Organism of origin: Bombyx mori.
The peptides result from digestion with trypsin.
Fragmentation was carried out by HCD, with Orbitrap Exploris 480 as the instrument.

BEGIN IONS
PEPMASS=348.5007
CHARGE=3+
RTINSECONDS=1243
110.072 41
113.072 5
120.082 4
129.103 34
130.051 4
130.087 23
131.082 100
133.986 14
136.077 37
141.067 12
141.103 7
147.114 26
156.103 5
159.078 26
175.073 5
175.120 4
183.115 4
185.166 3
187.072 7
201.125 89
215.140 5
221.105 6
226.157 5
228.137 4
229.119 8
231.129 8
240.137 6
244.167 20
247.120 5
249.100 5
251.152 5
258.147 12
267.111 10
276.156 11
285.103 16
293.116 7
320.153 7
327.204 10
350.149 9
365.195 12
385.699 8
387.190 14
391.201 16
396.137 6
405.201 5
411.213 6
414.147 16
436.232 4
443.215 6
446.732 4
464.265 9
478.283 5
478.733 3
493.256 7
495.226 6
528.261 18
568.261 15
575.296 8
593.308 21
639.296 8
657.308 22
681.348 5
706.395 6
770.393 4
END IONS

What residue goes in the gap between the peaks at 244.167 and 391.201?
That is a gap of 147.034, so it matches methionine (M) with oxidation (residue mass 147.035).

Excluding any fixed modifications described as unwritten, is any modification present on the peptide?
Yes, namely oxidation on M7.

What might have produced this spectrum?
* SADIEHM[+15.9949]PK [99%]

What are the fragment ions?
a2: 131.082
internal DI-CO: 201.125
H immonium: 110.072
y1-H2O: 129.103
y1: 147.114
b2: 159.078
y1-NH3: 130.087
y5: 657.308
y5-CH4SO: 593.308
y2: 244.167
y4: 528.261
y3: 391.201
internal EHM[+15.9949]: 414.147
internal HM[+15.9949]: 285.103
b4: 387.190
b2-H2O: 141.067
internal EH: 267.111
y3-CH4SO: 327.204
y4-CH4SO: 464.265
internal DI: 229.119
y5-H2O: 639.296
y6(2+): 385.699
internal AD: 187.072
y5-H2O(2+): 320.153
y7-CH4SO(2+): 411.213
internal EHM[+15.9949]-H2O: 396.137
internal DIEH: 495.226
y6-CH4SO: 706.395
y7(2+): 443.215
y2-H2O: 226.157
internal EH-H2O: 249.100
y6: 770.393
y8-CH4SO(2+): 446.732
y8(2+): 478.733